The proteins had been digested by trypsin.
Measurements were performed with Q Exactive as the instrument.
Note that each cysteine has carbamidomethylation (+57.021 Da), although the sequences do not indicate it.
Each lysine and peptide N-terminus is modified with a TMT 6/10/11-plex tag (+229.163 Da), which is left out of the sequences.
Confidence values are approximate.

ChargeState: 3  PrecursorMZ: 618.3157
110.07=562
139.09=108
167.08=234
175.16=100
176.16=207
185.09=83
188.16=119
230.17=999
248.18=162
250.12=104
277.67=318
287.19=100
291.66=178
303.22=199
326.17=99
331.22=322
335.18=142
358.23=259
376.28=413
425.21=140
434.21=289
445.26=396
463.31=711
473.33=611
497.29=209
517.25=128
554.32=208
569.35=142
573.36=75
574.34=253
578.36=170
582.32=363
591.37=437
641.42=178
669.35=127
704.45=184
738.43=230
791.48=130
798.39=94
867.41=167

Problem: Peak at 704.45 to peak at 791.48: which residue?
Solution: Peak-to-peak difference 87.03; matches serine (S), residue mass 87.03.

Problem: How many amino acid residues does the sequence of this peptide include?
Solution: 12 residues.

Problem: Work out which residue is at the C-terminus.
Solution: That is lysine (K).

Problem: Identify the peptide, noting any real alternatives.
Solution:
* QSHSES[Phospho]PSLQSK: strong

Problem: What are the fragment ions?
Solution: [(110.07, "imm. H"), (167.08, "int(PS-H2O)"), (185.09, "int(PS)"), (230.17, "cleaved tag"), (291.66, "b3++"), (326.17, "b4-H2O++"), (335.18, "b4++"), (358.23, "b1"), (376.28, "y1"), (434.21, "b6-H3PO4++"), (445.26, "b2"), (463.31, "y2"), (554.32, "a3"), (573.36, "y3-H2O"), (574.34, "y3-NH3"), (582.32, "b3"), (591.37, "y3"), (669.35, "b4"), (704.45, "y4"), (791.48, "y5"), (798.39, "b5"), (867.41, "b6-H3PO4")]

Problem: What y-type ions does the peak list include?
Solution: y1, y2, y3, y4 and y5.

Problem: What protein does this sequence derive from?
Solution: Serine/arginine repetitive matrix protein 2 (SRRM2, Q9UQ35), residues 1078 to 1089.

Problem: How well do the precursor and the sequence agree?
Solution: The computed m/z is 618.3117; the error is therefore +6.4 ppm.